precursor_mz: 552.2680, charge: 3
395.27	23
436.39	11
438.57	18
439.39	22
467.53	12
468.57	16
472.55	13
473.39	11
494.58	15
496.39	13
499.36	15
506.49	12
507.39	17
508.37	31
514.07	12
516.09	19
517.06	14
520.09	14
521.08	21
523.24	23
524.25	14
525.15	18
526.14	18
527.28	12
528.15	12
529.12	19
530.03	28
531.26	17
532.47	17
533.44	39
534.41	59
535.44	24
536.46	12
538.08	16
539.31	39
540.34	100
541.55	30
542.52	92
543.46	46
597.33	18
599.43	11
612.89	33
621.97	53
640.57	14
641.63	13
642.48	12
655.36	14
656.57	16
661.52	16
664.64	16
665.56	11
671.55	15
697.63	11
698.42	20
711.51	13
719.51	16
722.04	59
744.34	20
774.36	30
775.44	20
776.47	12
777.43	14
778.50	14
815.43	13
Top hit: ELAVQVAEAM[+15.9949]TDFSK (99%)
Molecular formula: C71H115N17O26S
Mass error: -5.9 ppm
Intensity explained: 13%
Bond coverage: 6 of 14
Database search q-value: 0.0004
Precursor neutral mass: 1653.782 Da
Stretches of unproven order: E1-A3, Q5-V6, A7-E8, T11-K15
Interpreted peaks:
395.27	23 = unknown
436.39	11 = unknown
438.57	18 = unknown
439.39	22 = unknown
467.53	12 = unknown
468.57	16 = unknown
472.55	13 = unknown
473.39	11 = unknown
494.58	15 = unknown
496.39	13 = unknown
499.36	15 = unknown
506.49	12 = unknown
507.39	17 = unknown
508.37	31 = y9 2+
514.07	12 = unknown
516.09	19 = unknown
517.06	14 = unknown
520.09	14 = unknown
521.08	21 = unknown
523.24	23 = unknown
524.25	14 = unknown
525.15	18 = unknown
526.14	18 = unknown
527.28	12 = unknown
528.15	12 = unknown
529.12	19 = unknown
530.03	28 = b10 2+
531.26	17 = unknown
532.47	17 = unknown
533.44	39 = unknown
534.41	59 = unknown
535.44	24 = unknown
536.46	12 = unknown
538.08	16 = unknown
539.31	39 = unknown
540.34	100 = unknown
541.55	30 = unknown
542.52	92 = unknown
543.46	46 = unknown
597.33	18 = y5
599.43	11 = unknown
612.89	33 = unknown
621.97	53 = y11 2+
640.57	14 = unknown
641.63	13 = unknown
642.48	12 = unknown
655.36	14 = unknown
656.57	16 = unknown
661.52	16 = unknown
664.64	16 = unknown
665.56	11 = unknown
671.55	15 = y12 2+
697.63	11 = unknown
698.42	20 = unknown
711.51	13 = b13 2+ or b7
719.51	16 = unknown
722.04	59 = unknown
744.34	20 = y6
774.36	30 = unknown
775.44	20 = unknown
776.47	12 = unknown
777.43	14 = unknown
778.50	14 = unknown
815.43	13 = y7

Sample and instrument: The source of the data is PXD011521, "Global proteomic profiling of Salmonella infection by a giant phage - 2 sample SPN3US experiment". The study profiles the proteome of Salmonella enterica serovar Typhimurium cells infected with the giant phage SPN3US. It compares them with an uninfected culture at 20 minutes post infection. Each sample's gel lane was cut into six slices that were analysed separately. The digesting enzyme was trypsin. The instrument used was LTQ Orbitrap Velos. Fragments were measured at unit resolution, so match them within 0.5 m/z.